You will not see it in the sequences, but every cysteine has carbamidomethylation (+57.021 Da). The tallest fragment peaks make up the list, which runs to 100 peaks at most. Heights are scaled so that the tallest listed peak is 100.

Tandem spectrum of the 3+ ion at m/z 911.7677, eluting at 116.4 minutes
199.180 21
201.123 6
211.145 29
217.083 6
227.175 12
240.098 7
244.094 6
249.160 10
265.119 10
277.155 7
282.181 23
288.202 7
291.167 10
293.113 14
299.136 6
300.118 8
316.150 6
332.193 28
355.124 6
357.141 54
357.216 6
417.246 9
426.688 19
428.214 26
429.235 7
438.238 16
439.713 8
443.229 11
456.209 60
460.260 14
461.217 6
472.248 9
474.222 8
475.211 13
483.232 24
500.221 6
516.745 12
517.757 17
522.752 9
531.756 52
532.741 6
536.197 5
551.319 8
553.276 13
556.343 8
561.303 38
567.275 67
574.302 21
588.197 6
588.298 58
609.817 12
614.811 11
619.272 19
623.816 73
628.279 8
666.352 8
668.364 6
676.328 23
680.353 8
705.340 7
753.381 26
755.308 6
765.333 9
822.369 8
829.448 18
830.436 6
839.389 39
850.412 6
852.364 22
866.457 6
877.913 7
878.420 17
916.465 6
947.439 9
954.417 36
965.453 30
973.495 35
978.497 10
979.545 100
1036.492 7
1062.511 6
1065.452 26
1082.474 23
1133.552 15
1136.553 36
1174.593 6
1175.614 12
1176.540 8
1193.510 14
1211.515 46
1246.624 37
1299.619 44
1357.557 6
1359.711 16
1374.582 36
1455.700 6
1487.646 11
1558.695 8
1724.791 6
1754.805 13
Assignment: IPLCEQHSPLALYEQDYDTQGQK
Confidence: firm
Modifications: only the fixed ones
Theoretical neutral mass: 2732.2752 Da
Precursor error: +2.2 ppm
Explained intensity: 49%
Bond coverage: 14 of 22
Protein's organism: Caenorhabditis elegans
Neutral mass: 2732.281 Da
Matched peaks: 332.193 y3; 561.303 y5; 676.328 y6; 839.389 y7; 954.417 y8; 1082.474 y9; 1211.515 y10; 1374.582 y11; 1558.695 y13; 211.145 b2; 878.420 b7; 439.713 b7(2+); 965.453 b8; 483.232 b8(2+); 1062.511 b9; 531.756 b9(2+); 588.298 b10(2+); 1246.624 b11; 623.816 b11(2+); 1359.711 b12; 680.353 b12(2+); 443.229 y4-NH3; 822.369 y7-NH3; 1065.452 y9-NH3; 532.741 y9-H2O(2+); 1193.510 y10-H2O; 1357.557 y11-NH3; 947.439 b8-H2O; 474.222 b8-H2O(2+); 522.752 b9-H2O(2+); 614.811 b11-H2O(2+); 753.381 b13-NH3(2+); 217.083 internal DT; 244.094 internal QD; 249.160 internal LY-CO; 265.119 internal YE-CO; 277.155 internal LY; 282.181 internal PLA; 293.113 internal YE; 500.221 internal PLCE; 536.197 internal YEQD; 628.279 internal PLCEQ; 765.333 internal PLCEQH

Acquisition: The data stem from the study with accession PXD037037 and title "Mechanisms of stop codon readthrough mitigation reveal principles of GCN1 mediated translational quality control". Species in the dataset: Caenorhabditis elegans and Homo sapiens. For digestion, trypsin was used. Setup: Q Exactive HF, HCD.